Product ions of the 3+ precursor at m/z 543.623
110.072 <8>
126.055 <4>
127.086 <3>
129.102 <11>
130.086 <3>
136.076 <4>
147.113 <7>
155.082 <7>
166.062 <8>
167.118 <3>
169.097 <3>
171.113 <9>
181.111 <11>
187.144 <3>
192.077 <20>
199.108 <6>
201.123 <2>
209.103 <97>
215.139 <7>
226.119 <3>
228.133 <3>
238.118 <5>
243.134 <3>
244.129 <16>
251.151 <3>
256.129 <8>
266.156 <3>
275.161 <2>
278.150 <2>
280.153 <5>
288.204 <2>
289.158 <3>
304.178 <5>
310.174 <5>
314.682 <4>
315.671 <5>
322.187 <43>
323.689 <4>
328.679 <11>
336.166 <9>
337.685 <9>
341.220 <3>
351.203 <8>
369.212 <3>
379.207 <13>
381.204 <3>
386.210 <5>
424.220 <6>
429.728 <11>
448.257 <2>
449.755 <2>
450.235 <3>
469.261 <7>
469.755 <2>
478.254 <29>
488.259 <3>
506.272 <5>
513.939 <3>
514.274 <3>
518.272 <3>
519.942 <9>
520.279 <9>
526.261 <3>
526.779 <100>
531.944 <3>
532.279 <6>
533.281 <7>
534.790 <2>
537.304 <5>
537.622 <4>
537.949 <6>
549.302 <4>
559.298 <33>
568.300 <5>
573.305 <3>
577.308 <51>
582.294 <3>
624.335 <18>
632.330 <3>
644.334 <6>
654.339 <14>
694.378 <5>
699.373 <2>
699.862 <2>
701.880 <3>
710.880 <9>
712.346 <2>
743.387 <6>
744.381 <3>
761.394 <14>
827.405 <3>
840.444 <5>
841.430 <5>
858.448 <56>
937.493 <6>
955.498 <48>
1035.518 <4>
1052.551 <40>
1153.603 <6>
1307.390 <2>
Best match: AHLGPTPPPHSLNYK
Assignment confidence: 99%
Elemental formula: C75H113N21O20
Calculated monoisotopic mass: 1627.8471 Da
Intensity explained: 79%
Fragment annotation: immonium H (110.07) | internal GP-28 (127.09) | y1-18 (129.10) | y1-17 (130.09) | immonium Y (136.08) | y1 (147.11) | internal GP (155.08) | internal LG (171.11) | a2 (181.11) | internal PT (199.11) | internal SL (201.12) | b2 (209.10) | internal LN (228.13) | internal GPT-18 (238.12) | internal HL (251.15) | internal GPT (256.13) | b6-18^2 (280.15) | b6^2 (289.16) | b3-18 (304.18) | y2 (310.17) | b3 (322.19) | b7-18^2 (328.68) | b7^2 (337.69) | internal LGPT (369.21) | b4 (379.21) | y6^2 (381.20) | b8^2 (386.21) | y3 (424.22) | y7^2 (429.73) | y8^2 (478.25) | y9-17^2 (518.27) | y14^3 (519.94) | y4-17 (520.28) | y9^2 (526.78) | y4 (537.30) | parent-18^3 (537.62) | parent-17^3 (537.95) | b6-18 (559.30) | y10-18^2 (568.30) | b6 (577.31) | y5 (624.34) | y12^2 (654.34) | y13-18^2 (701.88) | y13^2 (710.88) | internal PHSLNY (712.35) | y6-18 (743.39) | y6 (761.39) | y7 (858.45) | y8-18 (937.49) | y8 (955.50) | y9-17 (1035.52) | y9 (1052.55) | y10 (1153.60)

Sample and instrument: Sample conditions: run type: standard. The method of fragmentation was HCD. Material: synthetic peptides.